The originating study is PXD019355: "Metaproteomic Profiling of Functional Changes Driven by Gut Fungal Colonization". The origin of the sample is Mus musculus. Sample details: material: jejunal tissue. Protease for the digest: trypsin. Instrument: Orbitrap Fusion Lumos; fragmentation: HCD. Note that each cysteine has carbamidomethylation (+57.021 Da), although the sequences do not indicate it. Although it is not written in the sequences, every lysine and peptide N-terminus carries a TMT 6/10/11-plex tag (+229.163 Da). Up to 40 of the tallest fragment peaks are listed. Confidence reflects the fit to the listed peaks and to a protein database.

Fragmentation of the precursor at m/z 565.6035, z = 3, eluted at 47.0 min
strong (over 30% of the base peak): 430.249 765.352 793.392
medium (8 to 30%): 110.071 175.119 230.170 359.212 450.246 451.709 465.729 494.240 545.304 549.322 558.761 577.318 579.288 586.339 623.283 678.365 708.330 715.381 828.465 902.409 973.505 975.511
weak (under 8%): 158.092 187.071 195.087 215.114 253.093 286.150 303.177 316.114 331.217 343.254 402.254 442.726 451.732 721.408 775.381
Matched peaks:
- b5, 793.392
- y7, 765.352
- b2, 430.249
- cleaved tag, 230.170
- b3, 577.318
- y5, 579.288
- y6, 708.330
- imm(H), 110.071
- y4, 450.246
- y1, 175.119
- b1, 359.212
- y8++, 451.709
- y8, 902.409
- b4, 678.365
- b6++, 465.729
- b7++, 494.240
- b8++, 558.761
- a3, 549.322
- b9++, 623.283
- y3, 303.177
- y3-NH3, 286.150
- GEE internal, 316.114
- y2-NH3, 215.114
- HG internal, 195.087
- a1, 331.217
- y1-NH3, 158.092
- b5-H2O, 775.381
- DH internal, 253.093
- GE internal, 187.071
- a2, 402.254
Proposed sequence: EAFTDHGEEFAGR (confident)
Molecular formula: C71[13C]4H108N19[15N]O25; Precursor mass error: -0.7 ppm; Bonds covered: 11 of 12; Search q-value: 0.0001; Source protein: unspecific monooxygenase (Cyp2c65, Q148B1); Species: Mus musculus; Measured neutral mass: 1693.789 Da